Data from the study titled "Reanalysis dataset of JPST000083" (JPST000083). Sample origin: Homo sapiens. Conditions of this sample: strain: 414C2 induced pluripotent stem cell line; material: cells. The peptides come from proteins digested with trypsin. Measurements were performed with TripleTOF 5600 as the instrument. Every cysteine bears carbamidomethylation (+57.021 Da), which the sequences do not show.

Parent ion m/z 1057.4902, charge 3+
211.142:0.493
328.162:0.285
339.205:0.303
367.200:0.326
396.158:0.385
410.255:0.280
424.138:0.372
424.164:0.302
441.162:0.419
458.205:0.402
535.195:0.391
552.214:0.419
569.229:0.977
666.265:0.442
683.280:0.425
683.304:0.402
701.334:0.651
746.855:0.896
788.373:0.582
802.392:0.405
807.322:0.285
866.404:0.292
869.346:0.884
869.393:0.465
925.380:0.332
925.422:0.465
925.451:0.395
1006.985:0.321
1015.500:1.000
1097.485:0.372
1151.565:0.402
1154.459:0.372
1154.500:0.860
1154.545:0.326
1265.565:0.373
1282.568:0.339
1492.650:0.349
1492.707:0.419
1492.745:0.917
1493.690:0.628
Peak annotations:
- 339.205: internal QPI
- 367.200: y3
- 424.138: b4-NH3
- 458.205: internal TNNQ
- 552.214: b5-NH3
- 569.229: b5
- 666.265: b6-NH3
- 683.280: b6
- 701.334: y6
- 746.855: y14++
- 788.373: y7
- 866.404: y16-NH3++
- 869.346: b7
- 925.422: y8
- 1006.985: y19-NH3++
- 1015.500: y19++
- 1097.485: y10
- 1151.565: y22++
- 1154.500: y11
- 1282.568: y12
- 1492.707: y14
Putative IDs:
  [Gln->pyro-Glu]-QTNNQNWGSQPIAQQPLQGGDHSGNYGYK, probability 0.90
Formula: C136H196N42O47
Precursor error: +7.9 ppm
Intensity explained: 59%
Cleavages seen: 12 of 28
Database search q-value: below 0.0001
From protein: Heterogeneous nuclear ribonucleoprotein Q (SYNCRIP, O60506)
Observed mass: 3169.449 Da
Order not shown by the fragments: Q1-Q5, G8-Q10, P11-Q15, P16-L17, G20-D21, G24-Y26, G27-K29